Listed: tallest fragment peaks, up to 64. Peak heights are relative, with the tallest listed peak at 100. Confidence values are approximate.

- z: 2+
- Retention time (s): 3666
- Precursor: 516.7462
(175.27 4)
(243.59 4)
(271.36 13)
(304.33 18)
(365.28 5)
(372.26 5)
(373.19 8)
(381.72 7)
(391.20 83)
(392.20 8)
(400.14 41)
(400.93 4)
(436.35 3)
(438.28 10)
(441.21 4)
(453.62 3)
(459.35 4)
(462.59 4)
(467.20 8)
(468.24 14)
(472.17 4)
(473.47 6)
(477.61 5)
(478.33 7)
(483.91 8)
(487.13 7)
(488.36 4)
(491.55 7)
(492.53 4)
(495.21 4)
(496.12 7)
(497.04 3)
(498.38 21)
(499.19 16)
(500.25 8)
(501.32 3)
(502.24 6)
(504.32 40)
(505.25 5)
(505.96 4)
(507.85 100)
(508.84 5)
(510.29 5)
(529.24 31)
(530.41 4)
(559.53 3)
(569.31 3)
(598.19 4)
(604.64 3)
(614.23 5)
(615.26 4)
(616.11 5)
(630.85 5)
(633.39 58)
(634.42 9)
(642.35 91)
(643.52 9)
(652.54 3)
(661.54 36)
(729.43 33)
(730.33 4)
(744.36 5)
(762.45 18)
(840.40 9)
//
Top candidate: [+27.9949]-ELEEISER (0.75); or [+27.9949]-ELEELSER (0.15)
Precursor neutral mass: 1031.478 Da
Fragment ions for the leading candidate: 175.27 -> y1, 271.36 -> b2, 304.33 -> y2, 372.26 -> a3, 373.19 -> y3-H2O, 391.20 -> y3, 392.20 -> y3 iso1, 400.14 -> b3, 438.28 -> y7++, 504.32 -> y4, 505.25 -> y4 iso1, 507.85 -> precursor-H2O++, 529.24 -> b4, 530.41 -> b4 iso1, 633.39 -> y5, 634.42 -> y5 iso1, 642.35 -> b5, 643.52 -> b5 iso1, 729.43 -> b6, 730.33 -> b6 iso1, 744.36 -> y6-H2O, 762.45 -> y6, 840.40 -> b7-H2O

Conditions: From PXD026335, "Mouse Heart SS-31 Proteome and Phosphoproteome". Derived from Mus musculus. Recorded for this sample: material: heart; extract: phosphopeptide enrichment (Fe-IMAC); method: LTQ Orbitrap Velos, CID ion trap MS/MS. Proteolysis: trypsin. Fragmentation mode: CID. Low-resolution MS/MS; allow 0.5 m/z on fragment masses.